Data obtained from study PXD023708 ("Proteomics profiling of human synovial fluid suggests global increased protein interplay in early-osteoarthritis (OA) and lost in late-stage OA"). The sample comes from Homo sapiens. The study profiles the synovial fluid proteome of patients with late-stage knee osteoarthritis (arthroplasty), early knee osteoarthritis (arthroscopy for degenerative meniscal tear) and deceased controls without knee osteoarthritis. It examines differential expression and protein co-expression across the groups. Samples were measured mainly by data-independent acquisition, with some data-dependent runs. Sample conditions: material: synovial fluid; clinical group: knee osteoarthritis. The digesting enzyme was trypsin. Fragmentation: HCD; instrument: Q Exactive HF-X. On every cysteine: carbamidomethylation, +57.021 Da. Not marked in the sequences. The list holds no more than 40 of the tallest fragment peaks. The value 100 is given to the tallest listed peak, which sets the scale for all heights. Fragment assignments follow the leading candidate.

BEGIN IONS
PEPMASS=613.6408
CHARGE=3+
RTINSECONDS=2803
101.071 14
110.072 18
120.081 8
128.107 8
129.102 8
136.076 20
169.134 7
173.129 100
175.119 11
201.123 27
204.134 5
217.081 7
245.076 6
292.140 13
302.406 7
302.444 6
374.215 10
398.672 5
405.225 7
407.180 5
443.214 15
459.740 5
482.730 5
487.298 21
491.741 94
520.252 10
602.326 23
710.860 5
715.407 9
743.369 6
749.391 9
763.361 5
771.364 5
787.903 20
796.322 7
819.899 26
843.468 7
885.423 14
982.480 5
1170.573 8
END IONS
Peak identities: y1 at 175.119, y3 at 374.215, y4 at 487.298, y5 at 602.326, y6 at 715.407, y7 at 843.468, y13(2+) at 771.364, y14(2+) at 819.899, b2 at 201.123, y10-CH4SO at 1170.573, y14-CH4SO(2+) at 787.903, a2 at 173.129, int(DE-CO) at 217.081, int(DE) at 245.076, int(PGH) at 292.140, int(PGHL) at 405.225, int(PGHLD) at 520.252, imm(Q) at 101.071, imm(H) at 110.072
Rank 1: TVPGHLDEM(+15.99)QLDIQAR [leaning, 75%]; TVP(+15.99)GHLDEMQLDIQAR [doubtful, 20%]
Localization is not certain.
Neutral mass: 1837.901 Da